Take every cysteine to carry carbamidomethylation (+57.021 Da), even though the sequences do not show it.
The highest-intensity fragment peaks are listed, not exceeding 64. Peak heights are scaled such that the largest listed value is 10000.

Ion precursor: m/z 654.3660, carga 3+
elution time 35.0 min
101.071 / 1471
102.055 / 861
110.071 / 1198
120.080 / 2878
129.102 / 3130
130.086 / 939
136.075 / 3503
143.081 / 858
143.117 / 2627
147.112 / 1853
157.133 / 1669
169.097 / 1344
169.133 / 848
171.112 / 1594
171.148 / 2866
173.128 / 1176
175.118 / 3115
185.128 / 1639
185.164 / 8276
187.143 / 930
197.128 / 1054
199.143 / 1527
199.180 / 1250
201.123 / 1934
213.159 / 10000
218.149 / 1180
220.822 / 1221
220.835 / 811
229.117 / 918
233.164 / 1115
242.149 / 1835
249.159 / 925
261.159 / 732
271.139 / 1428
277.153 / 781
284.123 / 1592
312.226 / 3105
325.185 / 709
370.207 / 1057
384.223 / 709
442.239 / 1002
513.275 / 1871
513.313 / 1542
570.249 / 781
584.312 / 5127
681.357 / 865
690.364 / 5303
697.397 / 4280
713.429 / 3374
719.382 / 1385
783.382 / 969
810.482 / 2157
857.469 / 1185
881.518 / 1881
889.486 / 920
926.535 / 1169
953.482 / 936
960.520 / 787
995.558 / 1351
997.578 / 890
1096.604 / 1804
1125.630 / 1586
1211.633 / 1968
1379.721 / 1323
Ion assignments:
ion	m/z
y1 +K	147.112
y2 +A	218.149
y4 +SH	442.239
y5 +A	513.275
y6 +A	584.312
y7 +I	697.397
y8 +L	810.482
y9 +A	881.518
y10 +N	995.558
y11 +T	1096.604
y12 +N[Deamidated]	1211.633
y14 +PA	1379.721
y14²⁺	690.364
b2 +VL	213.159
b3 +V	312.226
y1-H2O	129.102
y1-NH3	130.086
y2-NH3	201.123
y14-H2O²⁺	681.357
a2	185.164
AA internal	143.081
AL-CO internal	157.133
PA internal	169.097
VV-CO internal	171.148
AL internal	185.128
VV internal	199.143
VGN internal	271.139
PAN[Deamidated] internal	284.123
VVGN internal	370.207
PAN[Deamidated]TNA internal	570.249
immonium H	110.071
Proposed peptide: VLVVGNPAN[Deamidated]TNALIAASHAK 0.98
Monoisotopic mass: 1960.0742 Da; Mass error: +1.0 ppm; Intensity explained: 62%; Observed mass: 1960.076 Da; Order not fixed by the main ion series: V1-L2, V4-N6, P7-A8, S17-H18

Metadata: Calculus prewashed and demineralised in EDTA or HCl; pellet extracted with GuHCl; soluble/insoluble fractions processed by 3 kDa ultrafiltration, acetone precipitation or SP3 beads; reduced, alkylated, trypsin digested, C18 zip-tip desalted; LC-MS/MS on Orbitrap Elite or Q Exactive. Conditions of this sample: organism: Homo sapiens; material: ancient dental calculus; protein fraction: insoluble (GuHCl). Protease: trypsin.